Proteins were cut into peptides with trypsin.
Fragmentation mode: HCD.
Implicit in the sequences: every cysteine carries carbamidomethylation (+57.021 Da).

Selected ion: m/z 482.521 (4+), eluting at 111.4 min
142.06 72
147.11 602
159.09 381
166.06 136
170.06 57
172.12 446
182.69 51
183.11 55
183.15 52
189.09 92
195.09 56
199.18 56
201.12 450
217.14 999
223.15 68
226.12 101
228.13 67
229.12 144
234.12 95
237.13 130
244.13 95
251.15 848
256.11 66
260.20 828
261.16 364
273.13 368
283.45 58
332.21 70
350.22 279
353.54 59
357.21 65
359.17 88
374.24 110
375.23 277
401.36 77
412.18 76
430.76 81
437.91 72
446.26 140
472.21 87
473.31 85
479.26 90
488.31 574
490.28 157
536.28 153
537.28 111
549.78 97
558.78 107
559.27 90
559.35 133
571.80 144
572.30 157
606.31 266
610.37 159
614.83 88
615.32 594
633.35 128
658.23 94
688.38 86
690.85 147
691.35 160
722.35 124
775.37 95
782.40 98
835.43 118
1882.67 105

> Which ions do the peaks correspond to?
147.11  y1
195.09  int(HG)
201.12  int(VE-CO)
223.15  a2
229.12  int(VE)
237.13  int(HV)
251.15  b2
260.20  y2
332.21  b3-H2O
350.22  b3
357.21  y3-H2O
375.23  y3
479.26  b4
488.31  y4
490.28  y9++
536.28  b5
571.80  b11++
572.30  b11++ iso1
606.31  b12-H2O++
615.32  b12++
722.35  b7
835.43  b8

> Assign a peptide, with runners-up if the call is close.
{"IHVEGADLLHGSPILDIK": "99%"}